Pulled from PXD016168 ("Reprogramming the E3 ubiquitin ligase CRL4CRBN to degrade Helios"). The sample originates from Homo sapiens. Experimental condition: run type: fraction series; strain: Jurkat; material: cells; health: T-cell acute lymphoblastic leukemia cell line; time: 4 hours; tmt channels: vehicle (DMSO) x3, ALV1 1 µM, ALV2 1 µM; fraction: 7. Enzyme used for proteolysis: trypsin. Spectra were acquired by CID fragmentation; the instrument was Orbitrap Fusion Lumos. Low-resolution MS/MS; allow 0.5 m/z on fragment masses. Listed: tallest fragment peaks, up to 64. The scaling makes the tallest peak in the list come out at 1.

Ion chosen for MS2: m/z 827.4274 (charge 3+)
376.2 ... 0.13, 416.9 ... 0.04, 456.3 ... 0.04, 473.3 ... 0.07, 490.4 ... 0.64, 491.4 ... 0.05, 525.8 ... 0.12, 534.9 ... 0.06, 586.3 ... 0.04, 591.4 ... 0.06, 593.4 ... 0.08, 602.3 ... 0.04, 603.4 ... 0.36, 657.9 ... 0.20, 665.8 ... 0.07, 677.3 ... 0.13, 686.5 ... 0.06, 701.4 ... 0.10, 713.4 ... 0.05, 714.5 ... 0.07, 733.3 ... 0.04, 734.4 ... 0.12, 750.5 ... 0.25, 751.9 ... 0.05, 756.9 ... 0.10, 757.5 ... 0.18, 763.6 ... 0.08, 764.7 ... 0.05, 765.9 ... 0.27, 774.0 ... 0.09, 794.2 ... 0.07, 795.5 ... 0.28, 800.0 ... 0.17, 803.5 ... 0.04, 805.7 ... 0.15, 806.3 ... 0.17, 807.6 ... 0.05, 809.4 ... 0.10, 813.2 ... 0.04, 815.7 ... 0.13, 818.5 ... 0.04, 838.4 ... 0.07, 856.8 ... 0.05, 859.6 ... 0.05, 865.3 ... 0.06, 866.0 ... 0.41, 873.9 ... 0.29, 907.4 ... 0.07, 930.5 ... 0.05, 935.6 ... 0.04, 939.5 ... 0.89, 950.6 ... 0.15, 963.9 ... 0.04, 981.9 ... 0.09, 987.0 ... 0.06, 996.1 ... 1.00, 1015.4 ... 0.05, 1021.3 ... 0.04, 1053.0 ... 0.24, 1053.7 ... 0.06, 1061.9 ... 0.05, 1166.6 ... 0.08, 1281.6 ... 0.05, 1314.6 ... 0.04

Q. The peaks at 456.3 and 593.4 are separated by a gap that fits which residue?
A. Here the gap is 137.1, a match for histidine (H) with its residue mass of 137.1.

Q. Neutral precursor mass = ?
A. 2479.260 Da, obtained as 3 × (m/z − 1.00728).

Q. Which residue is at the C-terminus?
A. Lysine [K].

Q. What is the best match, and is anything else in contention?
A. [TMT6plex]-LIHGLSMSMDSEEAM[Oxidation]INK[TMT6plex]
Estimated confidence: probable, 95%
Other candidates: -

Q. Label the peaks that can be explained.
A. 490.4: y2 +NK[TMT6plex] | 603.4: y3 +I | 750.5: y4 +M[Oxidation] | 950.6: y6 +EA | 1166.6: y8 +SE | 1281.6: y9 +D | 859.6: y13++ | 456.3: b2 +[TMT6plex]-LI | 593.4: b3 +H | 763.6: b5 +GL | 534.9: b8++ +SMS | 1314.6: b10 +MD | 657.9: b10++ | 701.4: b11++ +S | 765.9: b12++ +E | 866.0: b14++ +EA | 939.5: b15++ +M[Oxidation] | 996.1: b16++ +I | 1053.0: b17++ +N | 473.3: y2-NH3 | 803.5: y5-H2O | 591.4: b9-H2O++ | 756.9: b12-H2O++ | 987.0: b16-H2O++ | 376.2: y1 or y4++ | 764.7: b5 isotope

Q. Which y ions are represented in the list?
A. y2, y3, y4, y6, y8, y9 and y13.

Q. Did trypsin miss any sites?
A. None present.

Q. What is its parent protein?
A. Cullin-2 (CUL2, Q13617), residues 443 to 460.

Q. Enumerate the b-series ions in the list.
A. b2, b3, b5, b8, b10, b11, b12, b14, b15, b16 and b17.